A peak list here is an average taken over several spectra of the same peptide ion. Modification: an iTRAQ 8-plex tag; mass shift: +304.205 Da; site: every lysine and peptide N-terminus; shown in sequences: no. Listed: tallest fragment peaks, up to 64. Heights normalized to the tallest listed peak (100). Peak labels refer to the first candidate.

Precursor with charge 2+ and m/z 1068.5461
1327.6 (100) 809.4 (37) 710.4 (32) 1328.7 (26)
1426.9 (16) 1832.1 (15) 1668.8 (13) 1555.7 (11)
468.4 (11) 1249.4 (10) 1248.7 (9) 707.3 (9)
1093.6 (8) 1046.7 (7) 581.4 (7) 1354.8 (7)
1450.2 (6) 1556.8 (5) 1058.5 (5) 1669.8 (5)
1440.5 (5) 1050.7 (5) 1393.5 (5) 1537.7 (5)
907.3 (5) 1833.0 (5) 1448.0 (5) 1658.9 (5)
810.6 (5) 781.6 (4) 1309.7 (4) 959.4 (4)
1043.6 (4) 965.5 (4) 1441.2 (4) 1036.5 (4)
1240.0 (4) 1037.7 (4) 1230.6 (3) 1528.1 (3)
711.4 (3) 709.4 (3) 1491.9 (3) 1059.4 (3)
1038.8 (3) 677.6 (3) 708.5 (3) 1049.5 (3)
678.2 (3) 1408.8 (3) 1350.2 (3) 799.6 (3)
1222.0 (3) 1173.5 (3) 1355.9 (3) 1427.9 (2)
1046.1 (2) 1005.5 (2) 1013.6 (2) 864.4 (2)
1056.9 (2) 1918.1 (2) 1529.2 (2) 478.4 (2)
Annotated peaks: y(4)+ (478.4) | y(6)+ +AE (678.2) | y(7)+ +W (864.4) | y(8)+ +T (965.5) | y(9)+ +A (1036.5) | y(10)+ +G (1093.6) | y(11)+ +H (1230.6) | y(12)+ +P (1327.6) | y(13)+ +V (1426.9) | y(14)+ +E (1555.7) | y(15)+ +I (1668.8) | b(1)+ +Y (468.4) | b(2)+ +I (581.4) | b(3)+ +E (710.4) | b(4)+ +V (809.4) | b(6)+ +PH (1043.6) | b(12)+ (1658.9) | y(12)-H2O+ (1309.7) | y(13)-H2O+ (1408.8) | y(14)-H2O+ (1537.7) | a(4)+ (781.6) | b(3)+ 13C (711.4) | y(12)+ 13C (1328.7) | y(13)+ 13C (1427.9) | y(14)+ 13C (1556.8) | y(15)+ 13C (1669.8)
Candidate: YIEVPHGATWAEATMR
Est. probability: 0.99
Modifications: only the fixed ones
Molecular formula: C89[13C]7H146N25[15N]O27S
Monoisotopic mass: 2135.0777 Da
Explained intensity: 65%
Cleavages seen: 11 of 15
Protein: Tripeptidyl-peptidase 2 (TPP2, F4JVN6)
Residues: 781-796
Order not fixed by the main ion series: A11-E12, A13-R16

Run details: The sample is from Arabidopsis thaliana. Fragmented by CID. Fragment masses are of low resolution, good to about 0.5 m/z.